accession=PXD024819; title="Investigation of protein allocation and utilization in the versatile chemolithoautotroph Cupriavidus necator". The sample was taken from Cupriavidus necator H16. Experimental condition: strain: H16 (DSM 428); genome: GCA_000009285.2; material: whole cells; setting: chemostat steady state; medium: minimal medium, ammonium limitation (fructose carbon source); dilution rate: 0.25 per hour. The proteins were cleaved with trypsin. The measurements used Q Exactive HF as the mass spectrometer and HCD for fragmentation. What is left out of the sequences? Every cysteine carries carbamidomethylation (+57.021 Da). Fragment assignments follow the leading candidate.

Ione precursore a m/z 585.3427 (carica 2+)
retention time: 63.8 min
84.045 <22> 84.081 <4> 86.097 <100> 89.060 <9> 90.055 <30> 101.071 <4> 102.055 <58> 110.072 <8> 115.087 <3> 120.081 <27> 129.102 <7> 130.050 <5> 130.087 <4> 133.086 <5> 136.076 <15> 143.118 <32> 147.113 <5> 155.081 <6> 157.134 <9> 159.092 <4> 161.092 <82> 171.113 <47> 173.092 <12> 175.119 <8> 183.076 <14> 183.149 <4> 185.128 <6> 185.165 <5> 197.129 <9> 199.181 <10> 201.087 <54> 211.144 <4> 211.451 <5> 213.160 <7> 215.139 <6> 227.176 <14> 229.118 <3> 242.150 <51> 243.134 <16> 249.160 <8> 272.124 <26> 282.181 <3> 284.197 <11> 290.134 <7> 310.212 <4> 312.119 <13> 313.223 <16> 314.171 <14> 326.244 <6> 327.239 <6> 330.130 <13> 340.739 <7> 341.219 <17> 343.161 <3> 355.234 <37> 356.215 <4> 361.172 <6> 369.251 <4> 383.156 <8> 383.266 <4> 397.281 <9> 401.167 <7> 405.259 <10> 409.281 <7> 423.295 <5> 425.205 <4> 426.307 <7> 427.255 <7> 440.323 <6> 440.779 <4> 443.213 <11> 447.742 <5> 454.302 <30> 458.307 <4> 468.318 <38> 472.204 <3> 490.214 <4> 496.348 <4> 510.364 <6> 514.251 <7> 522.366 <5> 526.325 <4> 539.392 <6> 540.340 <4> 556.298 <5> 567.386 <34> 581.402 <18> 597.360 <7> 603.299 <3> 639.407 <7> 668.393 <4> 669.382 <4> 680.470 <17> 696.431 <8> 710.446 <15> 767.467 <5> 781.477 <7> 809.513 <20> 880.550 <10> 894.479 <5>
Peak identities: y1+ 90.06, y2+ 161.09, y3+ 290.13, y4+ 361.17, y5+ 490.21, y6+ 603.30, b2+ 171.11, b3+ 242.15, b4+ 341.22, b5+ 454.30, b6+ 567.39, b7+ 680.47, b8+ 809.51, b9+ 880.55, y3-H2O+ 272.12, y4-H2O+ 343.16, y5-H2O+ 472.20, a2+ 143.12, a4+ 313.22, a5+ 426.31, a6+ 539.39, internal EA-CO 173.09, internal EA-H2O 183.08, internal VL-CO 185.17, internal LL-CO 199.18, internal EA 201.09, internal VL 213.16, internal LE-CO 215.14, internal LL 227.18, internal LE 243.13, internal AVL 284.20, internal EAE-H2O 312.12, internal LEA 314.17, internal VLL 326.24, internal EAE 330.13, internal AAVL 355.23, internal AVLL 397.28, internal EAEA 401.17, internal LLEA 427.26, internal LEAE 443.21, E-H2O immonium 84.05, L/I immonium 86.10, E immonium 102.06
Possible peptides:
1) VAAVLLLEAEAA (prob. 99%)
Chemical formula: C53H92N12O17
Mass error: +0.4 ppm
Bond coverage: 10 of 11
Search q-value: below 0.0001
Organism: Cupriavidus necator
Observed mass: 1168.671 Da
Order not shown by the fragments: V1-A2